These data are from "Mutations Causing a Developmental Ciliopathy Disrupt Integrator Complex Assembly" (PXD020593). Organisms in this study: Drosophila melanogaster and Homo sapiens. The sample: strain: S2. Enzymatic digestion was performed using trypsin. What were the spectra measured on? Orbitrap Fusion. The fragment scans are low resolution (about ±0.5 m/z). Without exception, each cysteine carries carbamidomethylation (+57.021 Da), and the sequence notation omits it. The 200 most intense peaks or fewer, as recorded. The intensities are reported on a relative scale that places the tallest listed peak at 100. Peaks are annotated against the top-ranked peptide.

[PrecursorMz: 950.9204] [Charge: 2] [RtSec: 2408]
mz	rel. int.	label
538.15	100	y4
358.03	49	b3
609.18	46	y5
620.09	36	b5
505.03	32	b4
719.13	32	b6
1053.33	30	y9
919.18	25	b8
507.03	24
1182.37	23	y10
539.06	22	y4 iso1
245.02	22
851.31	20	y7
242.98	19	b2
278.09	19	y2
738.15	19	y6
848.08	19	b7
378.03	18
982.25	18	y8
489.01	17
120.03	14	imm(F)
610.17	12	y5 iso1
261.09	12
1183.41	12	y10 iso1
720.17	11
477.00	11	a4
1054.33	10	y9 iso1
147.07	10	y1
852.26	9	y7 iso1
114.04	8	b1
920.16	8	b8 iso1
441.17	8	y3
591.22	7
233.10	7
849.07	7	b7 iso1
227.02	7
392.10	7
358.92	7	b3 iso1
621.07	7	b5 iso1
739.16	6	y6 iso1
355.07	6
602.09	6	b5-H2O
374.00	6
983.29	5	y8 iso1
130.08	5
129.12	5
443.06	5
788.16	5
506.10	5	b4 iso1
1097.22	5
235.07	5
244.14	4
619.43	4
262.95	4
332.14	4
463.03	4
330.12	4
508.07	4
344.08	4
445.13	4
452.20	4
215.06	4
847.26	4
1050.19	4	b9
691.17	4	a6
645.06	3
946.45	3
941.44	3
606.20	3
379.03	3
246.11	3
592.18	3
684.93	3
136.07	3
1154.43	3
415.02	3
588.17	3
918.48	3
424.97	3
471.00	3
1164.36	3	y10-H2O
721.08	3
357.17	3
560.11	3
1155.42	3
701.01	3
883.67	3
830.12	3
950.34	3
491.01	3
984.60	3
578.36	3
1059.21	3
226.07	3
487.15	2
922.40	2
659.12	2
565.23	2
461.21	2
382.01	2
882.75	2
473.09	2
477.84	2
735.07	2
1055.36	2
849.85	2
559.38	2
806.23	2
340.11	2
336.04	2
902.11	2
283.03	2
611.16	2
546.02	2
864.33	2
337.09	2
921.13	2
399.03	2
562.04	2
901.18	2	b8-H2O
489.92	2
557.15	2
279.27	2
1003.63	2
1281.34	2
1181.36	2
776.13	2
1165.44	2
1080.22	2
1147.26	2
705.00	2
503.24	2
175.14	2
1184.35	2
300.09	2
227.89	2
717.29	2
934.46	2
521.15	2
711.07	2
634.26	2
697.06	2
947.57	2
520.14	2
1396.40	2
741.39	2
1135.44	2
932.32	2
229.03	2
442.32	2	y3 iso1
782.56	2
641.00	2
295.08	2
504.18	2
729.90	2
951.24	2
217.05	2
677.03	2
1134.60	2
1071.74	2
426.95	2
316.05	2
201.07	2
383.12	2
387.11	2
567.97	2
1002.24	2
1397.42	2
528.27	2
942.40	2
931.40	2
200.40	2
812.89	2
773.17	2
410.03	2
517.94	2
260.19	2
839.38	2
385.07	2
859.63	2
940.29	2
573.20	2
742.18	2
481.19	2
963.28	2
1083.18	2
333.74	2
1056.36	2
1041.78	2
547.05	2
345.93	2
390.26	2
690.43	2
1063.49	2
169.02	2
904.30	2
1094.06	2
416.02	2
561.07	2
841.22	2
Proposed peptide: [Acetyl]-AEDFDVEAMLEAPYMK
How sure: secure, 99%
Formula: C84H125N17O29S2
Calculated mass: 1899.8271 Da
Mass error: -0.4 ppm
Protein match: Caper, isoform A (Caper, Q9VM49)
Protein positions: 2-17
Taxon: Drosophila melanogaster
Order not shown by the fragments: none